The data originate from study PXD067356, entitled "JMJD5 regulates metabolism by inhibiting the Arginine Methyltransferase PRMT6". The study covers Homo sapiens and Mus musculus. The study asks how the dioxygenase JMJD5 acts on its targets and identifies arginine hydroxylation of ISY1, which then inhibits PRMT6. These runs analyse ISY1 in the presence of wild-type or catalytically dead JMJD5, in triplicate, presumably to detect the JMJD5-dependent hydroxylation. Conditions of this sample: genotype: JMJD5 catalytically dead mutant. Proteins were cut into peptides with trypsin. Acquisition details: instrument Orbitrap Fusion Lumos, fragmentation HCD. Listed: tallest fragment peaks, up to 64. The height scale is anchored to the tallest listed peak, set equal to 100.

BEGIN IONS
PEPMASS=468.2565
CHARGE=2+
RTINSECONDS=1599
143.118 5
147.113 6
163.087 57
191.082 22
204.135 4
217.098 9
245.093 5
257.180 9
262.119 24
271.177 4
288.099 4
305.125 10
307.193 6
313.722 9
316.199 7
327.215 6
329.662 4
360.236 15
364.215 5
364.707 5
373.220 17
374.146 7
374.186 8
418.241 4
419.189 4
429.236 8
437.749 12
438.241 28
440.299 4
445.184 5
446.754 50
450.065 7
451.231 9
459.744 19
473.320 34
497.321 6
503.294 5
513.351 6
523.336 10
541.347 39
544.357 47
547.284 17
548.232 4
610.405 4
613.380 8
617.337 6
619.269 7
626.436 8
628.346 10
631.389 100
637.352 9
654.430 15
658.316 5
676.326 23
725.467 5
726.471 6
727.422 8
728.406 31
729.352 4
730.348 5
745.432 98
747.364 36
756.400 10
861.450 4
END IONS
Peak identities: 147.113 = y1; 163.087 = a1; 191.082 = b1; 204.135 = y2; 288.099 = b2-NH3; 305.125 = b2; 307.193 = y6-H2O++; 316.199 = y6++; 327.215 = internal-IRG; 360.236 = y3; 364.215 = y7-H2O++; 364.707 = y7-NH3++; 373.220 = y7++; 374.146 = b3-H2O; 445.184 = b4-H2O; 459.744 = precursor-NH3++; 473.320 = y4; 544.357 = y5; 613.380 = y6-H2O; 631.389 = y6; 727.422 = y7-H2O; 728.406 = y7-NH3; 745.432 = y7
Match: [+43.0058]-FNSAIRGK
Match confidence: 0.85
Competing matches: none of these - 0.15
Modifications: carbamylation on the N-terminus
Monoisotopic mass: 934.4985 Da
Error: -0.0 ppm
Cleavages seen: 7 of 7
Observed mass: 934.498 Da